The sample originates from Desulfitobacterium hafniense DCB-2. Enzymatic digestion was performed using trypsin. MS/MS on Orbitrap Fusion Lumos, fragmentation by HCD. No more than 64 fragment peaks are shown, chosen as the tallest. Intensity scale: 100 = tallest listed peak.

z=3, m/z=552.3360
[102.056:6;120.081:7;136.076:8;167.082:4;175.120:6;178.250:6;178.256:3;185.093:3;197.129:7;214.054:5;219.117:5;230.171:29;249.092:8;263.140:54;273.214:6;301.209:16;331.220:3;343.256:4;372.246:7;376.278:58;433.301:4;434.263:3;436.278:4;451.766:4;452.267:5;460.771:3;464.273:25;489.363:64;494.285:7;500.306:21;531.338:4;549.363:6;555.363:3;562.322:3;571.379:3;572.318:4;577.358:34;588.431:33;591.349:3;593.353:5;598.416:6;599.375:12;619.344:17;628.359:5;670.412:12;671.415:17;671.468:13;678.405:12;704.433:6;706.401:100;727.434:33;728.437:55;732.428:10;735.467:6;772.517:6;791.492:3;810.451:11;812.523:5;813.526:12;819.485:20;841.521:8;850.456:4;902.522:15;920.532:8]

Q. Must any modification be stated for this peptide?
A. Yes. Reportable: a TMT 6/10/11-plex tag on the N-terminus, oxidation on M7 and a TMT 6/10/11-plex tag on K10.

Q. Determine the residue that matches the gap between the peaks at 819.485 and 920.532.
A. Taking the difference yields 101.047, in agreement with threonine (T), residue mass 101.048.

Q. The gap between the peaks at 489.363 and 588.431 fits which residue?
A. Here the gap is 99.068, a match for valine (V) with its residue mass of 99.068.

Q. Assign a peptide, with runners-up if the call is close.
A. (tmt)-AYLEITM(ox)VIK(tmt)
How sure: 0.99

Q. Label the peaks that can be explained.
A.
102.06: imm(E)
136.08: imm(Y)
230.17: tag ion
249.09: int. TM(ox)
273.21: a1
301.21: b1
376.28: y1
436.28: a2
452.27: y9+++
464.27: b2
489.36: y2
549.36: a3
577.36: b3
588.43: y3
671.47: y4-CH4SO
678.41: a4
706.40: b4
735.47: y4
772.52: y5-CH4SO
791.49: a5
819.49: b5
902.52: b6-H2O
920.53: b6